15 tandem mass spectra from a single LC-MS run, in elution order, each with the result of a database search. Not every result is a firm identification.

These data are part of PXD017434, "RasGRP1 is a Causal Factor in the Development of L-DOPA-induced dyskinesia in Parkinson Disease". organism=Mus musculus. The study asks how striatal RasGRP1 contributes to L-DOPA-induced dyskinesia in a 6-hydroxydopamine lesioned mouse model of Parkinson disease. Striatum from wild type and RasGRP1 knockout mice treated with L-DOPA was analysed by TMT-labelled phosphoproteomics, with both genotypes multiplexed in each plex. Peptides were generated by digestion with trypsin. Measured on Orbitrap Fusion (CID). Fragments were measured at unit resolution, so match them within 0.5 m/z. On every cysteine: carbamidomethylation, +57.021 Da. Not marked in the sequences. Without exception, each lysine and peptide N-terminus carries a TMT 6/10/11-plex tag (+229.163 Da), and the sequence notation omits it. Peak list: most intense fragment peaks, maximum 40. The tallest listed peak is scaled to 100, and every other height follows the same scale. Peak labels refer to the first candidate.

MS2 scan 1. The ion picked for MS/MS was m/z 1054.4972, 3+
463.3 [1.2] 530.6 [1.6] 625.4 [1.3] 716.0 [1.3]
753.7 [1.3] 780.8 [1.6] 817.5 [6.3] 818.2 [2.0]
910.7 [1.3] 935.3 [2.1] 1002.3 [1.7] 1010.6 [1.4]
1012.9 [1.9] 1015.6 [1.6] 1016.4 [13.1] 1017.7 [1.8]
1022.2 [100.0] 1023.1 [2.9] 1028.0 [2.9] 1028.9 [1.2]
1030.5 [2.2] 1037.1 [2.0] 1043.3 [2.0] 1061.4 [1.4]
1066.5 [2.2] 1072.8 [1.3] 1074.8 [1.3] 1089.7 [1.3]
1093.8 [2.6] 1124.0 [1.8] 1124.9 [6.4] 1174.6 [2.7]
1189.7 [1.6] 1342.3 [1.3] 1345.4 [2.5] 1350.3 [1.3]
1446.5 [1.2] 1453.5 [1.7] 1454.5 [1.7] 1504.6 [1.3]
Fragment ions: [(935.3, "y21^3"), (1022.2, "prec-H3PO4^3")]
Candidate sequences:
- EKAEEEGGSEEEGSDRS[+79.9663]PQESK: 65%
- EKAEEEGGSEEEGS[+79.9663]DRSPQESK: 20%
Same sequence; the site is what is uncertain.

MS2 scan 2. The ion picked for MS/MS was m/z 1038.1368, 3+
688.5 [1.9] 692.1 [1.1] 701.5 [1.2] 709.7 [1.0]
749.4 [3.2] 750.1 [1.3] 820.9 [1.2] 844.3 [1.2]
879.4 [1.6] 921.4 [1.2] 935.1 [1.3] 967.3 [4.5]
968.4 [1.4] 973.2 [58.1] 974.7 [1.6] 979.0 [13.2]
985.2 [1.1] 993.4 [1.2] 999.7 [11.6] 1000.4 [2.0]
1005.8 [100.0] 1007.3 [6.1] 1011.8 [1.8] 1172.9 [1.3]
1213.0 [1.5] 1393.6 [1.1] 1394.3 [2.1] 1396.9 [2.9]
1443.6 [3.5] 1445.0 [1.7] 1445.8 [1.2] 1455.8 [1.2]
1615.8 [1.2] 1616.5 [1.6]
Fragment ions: [(749.4, "y8^2"), (1005.8, "prec-H3PO4^3")]
Candidate sequences:
- AEEEGGS[+79.9663]EEEGSDRS[+79.9663]PQESKK: 45%
- AEEEGGS[+79.9663]EEEGSDRSPQES[+79.9663]KK: 15%
- AEEEGGSEEEGS[+79.9663]DRS[+79.9663]PQESKK: 15%
- AEEEGGSEEEGS[+79.9663]DRSPQES[+79.9663]KK: 5%
Same sequence; the site is what is uncertain.

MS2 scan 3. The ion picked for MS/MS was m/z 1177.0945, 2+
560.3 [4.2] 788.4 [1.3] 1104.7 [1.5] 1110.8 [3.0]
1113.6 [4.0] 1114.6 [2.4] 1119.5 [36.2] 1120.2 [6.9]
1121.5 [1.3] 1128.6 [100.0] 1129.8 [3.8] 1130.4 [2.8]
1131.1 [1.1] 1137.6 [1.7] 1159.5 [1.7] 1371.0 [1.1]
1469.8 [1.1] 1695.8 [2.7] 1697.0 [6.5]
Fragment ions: [(788.4, "b6"), (1695.8, "b16-H3PO4"), (1128.6, "prec-H3PO4^2")]
Candidate sequences:
- GEATAERPGEAAVASS[+79.9663]PSK: 50%
- GEATAERPGEAAVAS[+79.9663]SPSK: 10%
Same sequence; the site is what is uncertain.

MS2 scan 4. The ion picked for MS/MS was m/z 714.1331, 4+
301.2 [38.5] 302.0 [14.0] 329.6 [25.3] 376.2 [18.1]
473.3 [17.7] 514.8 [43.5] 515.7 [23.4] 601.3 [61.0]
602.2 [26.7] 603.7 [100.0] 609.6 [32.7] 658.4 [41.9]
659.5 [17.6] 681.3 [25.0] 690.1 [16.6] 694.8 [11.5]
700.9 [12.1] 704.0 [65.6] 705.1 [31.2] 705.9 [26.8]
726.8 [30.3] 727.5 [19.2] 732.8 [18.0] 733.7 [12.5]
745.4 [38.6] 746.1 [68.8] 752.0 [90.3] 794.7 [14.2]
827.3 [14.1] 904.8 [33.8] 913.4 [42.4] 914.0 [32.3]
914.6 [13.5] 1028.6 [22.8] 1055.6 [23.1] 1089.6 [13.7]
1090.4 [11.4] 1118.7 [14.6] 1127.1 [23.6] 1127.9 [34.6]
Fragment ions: [(376.2, "y1 +K"), (601.3, "y3 +PQ"), (658.4, "y4 +G"), (745.4, "y5 +S"), (1028.6, "y8 +PDA"), (514.8, "y8^2"), (301.2, "b1 +A"), (794.7, "b11^2"), (913.4, "b13^2 +S[+79.9663]A"), (609.6, "b13^3"), (704.0, "b16^3 +PDA"), (752.0, "b18^3 +SG"), (681.3, "y11-H2O^2"), (727.5, "a3"), (329.6, "y4^2 or b2^2"), (1089.6, "b17-H2O^2 or y19-H2O^2"), (1127.1, "b18^2 or b19-H3PO4^2"), (602.2, "y3 iso1"), (659.5, "y4 iso1")]
Candidate sequences:
- AKPSPEHAPTIS[+79.9663]APDASGPQK: 40%
- AKPS[+79.9663]PEHAPTISAPDASGPQK: 35%
- AKPSPEHAPT[+79.9663]ISAPDASGPQK: 20%
Same sequence; the site is what is uncertain.

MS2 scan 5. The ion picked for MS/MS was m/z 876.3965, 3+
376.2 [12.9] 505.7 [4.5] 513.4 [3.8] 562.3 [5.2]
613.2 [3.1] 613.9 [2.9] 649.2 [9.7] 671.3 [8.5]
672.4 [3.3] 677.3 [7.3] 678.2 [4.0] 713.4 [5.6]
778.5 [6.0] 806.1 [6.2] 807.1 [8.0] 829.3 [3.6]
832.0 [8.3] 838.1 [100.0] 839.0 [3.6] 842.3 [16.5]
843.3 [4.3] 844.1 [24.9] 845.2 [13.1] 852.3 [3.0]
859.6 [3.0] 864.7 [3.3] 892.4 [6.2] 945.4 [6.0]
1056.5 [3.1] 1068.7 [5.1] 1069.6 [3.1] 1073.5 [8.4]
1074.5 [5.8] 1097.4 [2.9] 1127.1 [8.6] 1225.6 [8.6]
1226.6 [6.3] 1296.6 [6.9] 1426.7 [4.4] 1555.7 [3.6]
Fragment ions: [(376.2, "y1 +K"), (562.3, "y3 +GE"), (677.3, "y4 +D"), (945.4, "y6 +TS[+79.9663]"), (1073.5, "y8 +GA"), (671.3, "b5"), (1225.6, "b10"), (613.2, "b10^2"), (1296.6, "b11 +A"), (649.2, "b11^2"), (713.4, "b12^2 +E"), (842.3, "b15^2 +EGA"), (892.4, "b16^2 +T"), (672.4, "b5 iso1"), (678.2, "y4 iso1"), (1074.5, "y8 iso1"), (1226.6, "b10 iso1")]
Candidate sequences:
- GPSEAPQEAEAEEGATS[+79.9663]DGEK: 95%
Mods: phosphorylation on S17; Calculated mass: 2626.1689 Da; Cleavages seen: 10 of 20

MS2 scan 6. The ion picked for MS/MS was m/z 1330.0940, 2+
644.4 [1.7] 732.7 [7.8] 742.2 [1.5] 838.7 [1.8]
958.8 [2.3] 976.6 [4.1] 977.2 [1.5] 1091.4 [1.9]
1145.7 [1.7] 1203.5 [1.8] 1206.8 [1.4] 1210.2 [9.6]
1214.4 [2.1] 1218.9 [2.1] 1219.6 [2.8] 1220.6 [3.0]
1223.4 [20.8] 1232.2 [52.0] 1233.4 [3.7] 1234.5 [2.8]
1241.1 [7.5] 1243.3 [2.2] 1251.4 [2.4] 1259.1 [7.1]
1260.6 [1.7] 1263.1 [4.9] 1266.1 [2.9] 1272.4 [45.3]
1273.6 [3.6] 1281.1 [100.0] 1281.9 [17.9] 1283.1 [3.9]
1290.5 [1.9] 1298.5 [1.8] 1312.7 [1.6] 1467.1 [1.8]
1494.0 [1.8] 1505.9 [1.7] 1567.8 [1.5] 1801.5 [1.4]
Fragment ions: [(732.7, "y4"), (976.6, "y6 +ED"), (1220.6, "y8 +ED"), (1243.3, "b17^2"), (644.4, "b4-H3PO4"), (1281.1, "prec-H3PO4^2")]
Candidate sequences:
- ES[+79.9663]SESTNTT[+79.9663]IEDEDTKVR: 15%
- ES[+79.9663]SES[+79.9663]TNTTIEDEDTKVR: 15%
- ESS[+79.9663]ESTNTT[+79.9663]IEDEDTKVR: 10%
- ESS[+79.9663]ES[+79.9663]TNTTIEDEDTKVR: 10%
Same sequence; the site is what is uncertain.

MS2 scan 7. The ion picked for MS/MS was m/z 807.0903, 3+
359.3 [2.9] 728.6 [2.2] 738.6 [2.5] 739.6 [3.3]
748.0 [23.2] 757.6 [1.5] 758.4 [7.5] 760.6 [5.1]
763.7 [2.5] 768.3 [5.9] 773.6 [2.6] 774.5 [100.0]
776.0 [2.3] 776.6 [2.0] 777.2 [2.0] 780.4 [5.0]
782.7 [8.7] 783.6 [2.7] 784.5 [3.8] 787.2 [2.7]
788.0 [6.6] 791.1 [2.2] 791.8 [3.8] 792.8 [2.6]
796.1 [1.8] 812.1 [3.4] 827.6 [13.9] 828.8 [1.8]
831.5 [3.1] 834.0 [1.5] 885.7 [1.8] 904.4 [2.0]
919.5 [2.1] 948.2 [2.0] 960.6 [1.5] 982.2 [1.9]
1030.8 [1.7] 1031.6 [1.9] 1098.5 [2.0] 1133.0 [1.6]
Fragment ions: [(359.3, "y3 +AIR"), (748.0, "y12^2"), (831.5, "y13^2 +S[+79.9663]"), (758.4, "b4"), (782.7, "y13-H3PO4^2"), (827.6, "b5-H3PO4"), (774.5, "prec-H3PO4^3")]
Candidate sequences:
- REQDS[+79.9663]PPMKPGALDAIR: 90%
Mods: phosphorylation on S5; Calculated mass: 2418.2496 Da; Cleavages seen: 3 of 16

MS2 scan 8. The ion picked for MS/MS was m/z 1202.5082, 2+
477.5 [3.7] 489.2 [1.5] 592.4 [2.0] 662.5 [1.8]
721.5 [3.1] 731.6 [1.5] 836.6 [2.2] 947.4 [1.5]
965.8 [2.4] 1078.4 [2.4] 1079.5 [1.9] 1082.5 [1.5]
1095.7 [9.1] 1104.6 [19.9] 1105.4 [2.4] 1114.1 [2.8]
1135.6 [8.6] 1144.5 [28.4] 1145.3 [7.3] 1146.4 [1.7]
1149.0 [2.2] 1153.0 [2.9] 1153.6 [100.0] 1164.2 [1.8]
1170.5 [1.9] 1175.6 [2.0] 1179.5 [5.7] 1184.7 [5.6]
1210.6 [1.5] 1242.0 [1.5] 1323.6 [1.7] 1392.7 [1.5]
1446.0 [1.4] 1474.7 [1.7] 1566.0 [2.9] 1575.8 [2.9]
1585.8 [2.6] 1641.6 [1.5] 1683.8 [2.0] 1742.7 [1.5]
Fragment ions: [(477.5, "y2 +TK"), (592.4, "y3 +D"), (721.5, "y4 +E"), (836.6, "y5 +D"), (965.8, "y6 +E"), (1078.4, "y7 +I"), (1179.5, "y8 +T"), (1575.8, "y11 +TNT[+79.9663]"), (1683.8, "b12"), (1585.8, "b12-H3PO4"), (1153.6, "prec-H3PO4^2"), (1079.5, "y7 iso1")]
Candidate sequences:
- ESSES[+79.9663]TNT[+79.9663]TIEDEDTK: 45%
- ESSES[+79.9663]T[+79.9663]NTTIEDEDTK: 20%
- ESSES[+79.9663]TNTT[+79.9663]IEDEDTK: 10%
- ESSEST[+79.9663]NT[+79.9663]TIEDEDTK: 10%
Same sequence; the site is what is uncertain.

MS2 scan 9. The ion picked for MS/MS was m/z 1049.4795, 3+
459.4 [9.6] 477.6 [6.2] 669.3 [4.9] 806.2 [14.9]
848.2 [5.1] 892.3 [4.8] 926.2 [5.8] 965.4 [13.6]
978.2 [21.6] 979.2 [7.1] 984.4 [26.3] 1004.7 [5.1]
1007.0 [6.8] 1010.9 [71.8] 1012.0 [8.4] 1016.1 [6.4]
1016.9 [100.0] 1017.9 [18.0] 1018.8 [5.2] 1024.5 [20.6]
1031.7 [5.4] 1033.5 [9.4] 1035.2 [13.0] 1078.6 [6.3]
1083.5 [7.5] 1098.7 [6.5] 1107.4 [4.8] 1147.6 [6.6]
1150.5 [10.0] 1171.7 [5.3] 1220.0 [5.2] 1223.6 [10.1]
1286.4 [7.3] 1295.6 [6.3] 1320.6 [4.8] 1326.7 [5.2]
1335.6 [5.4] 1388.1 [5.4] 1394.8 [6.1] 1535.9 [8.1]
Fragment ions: [(477.6, "y2 +TK"), (965.4, "y6"), (1078.6, "y7 +I"), (1394.8, "y10 +NTT"), (984.4, "b13^2"), (1035.2, "b14^2 +T"), (1107.4, "b16-H3PO4^2"), (1326.7, "b19-H2O^2"), (459.4, "b2 or y2-H2O"), (1016.9, "prec-H3PO4^3")]
Candidate sequences:
- NDGVKES[+79.9663]S[+79.9663]ESTNTTIEDEDTK: 25%
- NDGVKESS[+79.9663]ES[+79.9663]TNTTIEDEDTK: 15%
- NDGVKES[+79.9663]SES[+79.9663]TNTTIEDEDTK: 10%
- NDGVKESSES[+79.9663]T[+79.9663]NTTIEDEDTK: 10%
Same sequence; the site is what is uncertain.

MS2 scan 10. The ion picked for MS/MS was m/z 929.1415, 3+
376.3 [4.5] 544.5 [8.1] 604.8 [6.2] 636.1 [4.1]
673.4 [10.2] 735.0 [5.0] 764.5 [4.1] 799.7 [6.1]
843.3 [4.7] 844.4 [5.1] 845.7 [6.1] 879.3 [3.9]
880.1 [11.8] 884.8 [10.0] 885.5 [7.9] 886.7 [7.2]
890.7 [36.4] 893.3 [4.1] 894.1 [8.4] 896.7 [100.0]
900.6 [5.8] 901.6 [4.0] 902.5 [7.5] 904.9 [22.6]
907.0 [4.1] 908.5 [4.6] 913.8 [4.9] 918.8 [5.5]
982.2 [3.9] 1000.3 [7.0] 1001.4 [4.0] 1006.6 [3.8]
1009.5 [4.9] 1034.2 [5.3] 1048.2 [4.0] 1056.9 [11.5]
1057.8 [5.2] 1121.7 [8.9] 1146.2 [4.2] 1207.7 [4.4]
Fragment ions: [(376.3, "y1 +K"), (544.5, "y3 +PA"), (673.4, "y4 +E"), (764.5, "y10^2"), (885.5, "b7"), (1000.3, "b8 +D"), (1056.9, "b16^2"), (1121.7, "b17^2 +E"), (902.5, "b8-H3PO4"), (844.4, "b13-H3PO4^2"), (884.8, "y12-H2O^2 or b13-H2O^2"), (896.7, "prec-H3PO4^3"), (1001.4, "b8 iso1")]
Candidate sequences:
- GSAEGSS[+79.9663]DEEGKLVIDEPAK: 40%
- GSAEGS[+79.9663]SDEEGKLVIDEPAK: 40%
- GS[+79.9663]AEGSSDEEGKLVIDEPAK: 20%
Same sequence; the site is what is uncertain.

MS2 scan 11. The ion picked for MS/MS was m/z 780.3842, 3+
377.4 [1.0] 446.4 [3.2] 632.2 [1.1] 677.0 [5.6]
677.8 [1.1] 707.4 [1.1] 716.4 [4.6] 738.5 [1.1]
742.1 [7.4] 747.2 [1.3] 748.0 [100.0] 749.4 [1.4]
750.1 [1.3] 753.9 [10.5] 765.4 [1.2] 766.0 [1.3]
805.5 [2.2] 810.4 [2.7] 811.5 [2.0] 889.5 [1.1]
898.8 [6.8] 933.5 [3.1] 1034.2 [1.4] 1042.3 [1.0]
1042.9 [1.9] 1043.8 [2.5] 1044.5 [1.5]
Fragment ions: [(810.4, "y8"), (677.0, "y11^2 +GQK"), (898.8, "y15^2"), (446.4, "b2-H3PO4"), (716.4, "b9-H3PO4^2"), (748.0, "prec-H3PO4^3")]
Candidate sequences:
- FS[+79.9663]WGAEGQKPGFGYGGR: 90%
Mods: phosphorylation on S2; Calculated mass: 2338.1302 Da; Cleavages seen: 3 of 16

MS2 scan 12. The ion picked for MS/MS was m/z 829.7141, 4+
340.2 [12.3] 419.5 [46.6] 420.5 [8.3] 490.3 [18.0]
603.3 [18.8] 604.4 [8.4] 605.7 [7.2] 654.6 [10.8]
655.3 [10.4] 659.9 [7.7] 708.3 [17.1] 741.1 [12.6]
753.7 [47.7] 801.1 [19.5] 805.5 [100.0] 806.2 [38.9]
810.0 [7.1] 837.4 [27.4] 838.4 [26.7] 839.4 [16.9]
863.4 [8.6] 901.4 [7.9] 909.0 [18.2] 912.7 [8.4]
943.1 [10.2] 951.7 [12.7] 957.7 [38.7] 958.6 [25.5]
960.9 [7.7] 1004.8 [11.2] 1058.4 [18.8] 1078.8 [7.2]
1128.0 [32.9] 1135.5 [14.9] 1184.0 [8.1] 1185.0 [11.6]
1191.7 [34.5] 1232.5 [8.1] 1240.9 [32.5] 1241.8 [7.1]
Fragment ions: [(490.3, "y2 +NK"), (603.3, "y3 +I"), (837.4, "y5 +PH"), (419.5, "y5^2"), (753.7, "y16^3"), (863.4, "y19^3 +TID"), (1058.4, "b7"), (901.4, "b12^2"), (957.7, "b13^2 +I"), (1184.0, "b17^2"), (708.3, "b8^2 or b9-H3PO4^2"), (805.5, "prec-H3PO4^4"), (604.4, "y3 iso1")]
Candidate sequences:
- QGS[+79.9663]FTIDKPSSNIPIELIPHINK: 50%
- QGSFT[+79.9663]IDKPSSNIPIELIPHINK: 35%
- QGSFTIDKPSS[+79.9663]NIPIELIPHINK: 5%
- QGSFTIDKPS[+79.9663]SNIPIELIPHINK: 5%
Same sequence; the site is what is uncertain.

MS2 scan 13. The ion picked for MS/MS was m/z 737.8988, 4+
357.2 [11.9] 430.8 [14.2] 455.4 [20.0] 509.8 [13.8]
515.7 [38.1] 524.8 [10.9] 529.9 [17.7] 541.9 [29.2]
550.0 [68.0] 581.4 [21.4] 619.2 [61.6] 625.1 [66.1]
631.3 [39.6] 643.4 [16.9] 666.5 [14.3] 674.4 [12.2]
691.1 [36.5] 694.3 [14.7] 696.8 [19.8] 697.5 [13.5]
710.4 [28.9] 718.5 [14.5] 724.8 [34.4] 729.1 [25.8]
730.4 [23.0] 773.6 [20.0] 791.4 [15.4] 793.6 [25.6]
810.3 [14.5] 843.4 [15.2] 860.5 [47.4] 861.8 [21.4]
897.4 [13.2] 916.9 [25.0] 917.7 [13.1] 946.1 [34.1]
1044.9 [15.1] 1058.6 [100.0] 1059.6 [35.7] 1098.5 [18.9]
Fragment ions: [(455.4, "y3 +S[+79.9663]LR"), (643.4, "y5 +TS"), (843.4, "y7 +LS"), (1098.5, "y10 +PSA"), (550.0, "y10^2"), (946.1, "y18^2"), (674.4, "b4"), (773.6, "b5 +V"), (860.5, "b6 +S"), (1058.6, "b8 +PT"), (357.2, "y3-H3PO4"), (1044.9, "b19-H2O^2 or y20^2"), (1059.6, "b8 iso1")]
Candidate sequences:
- TPVFVSPTPPPPPPPLPSALSTSS[+79.9663]LR: 65%
- TPVFVSPTPPPPPPPLPSALSTS[+79.9663]SLR: 15%
- TPVFVSPTPPPPPPPLPSALST[+79.9663]SSLR: 5%
Same sequence; the site is what is uncertain.

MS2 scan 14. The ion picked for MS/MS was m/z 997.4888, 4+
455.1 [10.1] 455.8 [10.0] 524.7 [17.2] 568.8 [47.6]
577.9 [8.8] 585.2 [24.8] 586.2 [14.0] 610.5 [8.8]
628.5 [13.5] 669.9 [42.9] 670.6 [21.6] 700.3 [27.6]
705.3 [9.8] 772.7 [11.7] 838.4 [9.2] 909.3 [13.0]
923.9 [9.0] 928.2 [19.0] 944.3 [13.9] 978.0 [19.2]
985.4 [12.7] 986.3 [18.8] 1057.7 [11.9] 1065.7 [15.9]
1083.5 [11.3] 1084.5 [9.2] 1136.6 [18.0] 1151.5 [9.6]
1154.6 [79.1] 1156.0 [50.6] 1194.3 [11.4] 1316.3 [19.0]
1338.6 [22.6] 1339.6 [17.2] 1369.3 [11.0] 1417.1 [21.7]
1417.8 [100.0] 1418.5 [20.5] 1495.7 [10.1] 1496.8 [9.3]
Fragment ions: [(585.2, "y5"), (700.3, "y6 +D"), (928.2, "y8 +DI"), (1057.7, "y9 +E"), (1338.6, "y12 +PLA"), (669.9, "y12^2"), (705.3, "y13^2 +A"), (1156.0, "y21^2"), (628.5, "b4"), (838.4, "b6 +PL"), (909.3, "b7 +A"), (1083.5, "b9 +SS"), (1154.6, "b10 +A"), (577.9, "b10^2"), (1316.3, "b25-H2O^2"), (1136.6, "b10-H2O or b21-H2O^2"), (1417.1, "y27^2 or b28-H3PO4^2"), (1084.5, "b9 iso1"), (1339.6, "y12 iso1")]
Candidate sequences:
- AEPTPLASSAPPAGSLYSS[+79.9663]PVNSSAPLAEDIDPELAR: 50%
- AEPTPLASSAPPAGSLYS[+79.9663]SPVNSSAPLAEDIDPELAR: 10%
- AEPTPLASSAPPAGSLYSSPVNS[+79.9663]SAPLAEDIDPELAR: 10%
- AEPTPLASSAPPAGS[+79.9663]LYSSPVNSSAPLAEDIDPELAR: 5%
Same sequence; the site is what is uncertain.

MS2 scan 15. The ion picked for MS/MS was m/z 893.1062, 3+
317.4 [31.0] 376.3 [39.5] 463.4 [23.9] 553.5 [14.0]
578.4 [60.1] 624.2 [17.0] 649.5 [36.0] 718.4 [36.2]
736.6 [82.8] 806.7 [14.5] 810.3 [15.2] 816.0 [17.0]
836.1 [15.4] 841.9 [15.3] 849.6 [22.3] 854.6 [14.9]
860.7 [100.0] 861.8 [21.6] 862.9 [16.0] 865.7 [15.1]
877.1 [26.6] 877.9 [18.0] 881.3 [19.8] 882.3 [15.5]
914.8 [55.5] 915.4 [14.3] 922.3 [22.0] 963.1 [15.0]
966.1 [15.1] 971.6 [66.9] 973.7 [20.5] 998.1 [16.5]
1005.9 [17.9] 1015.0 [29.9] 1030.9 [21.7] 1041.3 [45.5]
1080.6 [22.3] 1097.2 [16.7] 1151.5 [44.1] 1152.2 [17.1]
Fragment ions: [(376.3, "y1 +K"), (463.4, "y2 +S"), (578.4, "y3 +D"), (649.5, "y4 +A"), (736.6, "y5 +S"), (849.6, "y6 +L"), (317.4, "b1 +S"), (914.8, "b14^2"), (1015.0, "b16^2 +LS"), (1151.5, "b19^2 +ADS"), (718.4, "y5-H2O"), (966.1, "b16-H3PO4^2"), (922.3, "y15-H3PO4^2 or b15-H3PO4^2"), (860.7, "prec-H3PO4^3")]
Candidate sequences:
- SPPLLGSES[+79.9663]PYEDFLSADSK: 80%
- SPPLLGS[+79.9663]ESPYEDFLSADSK: 5%
- SPPLLGSESPY[+79.9663]EDFLSADSK: 5%
Same sequence; the site is what is uncertain.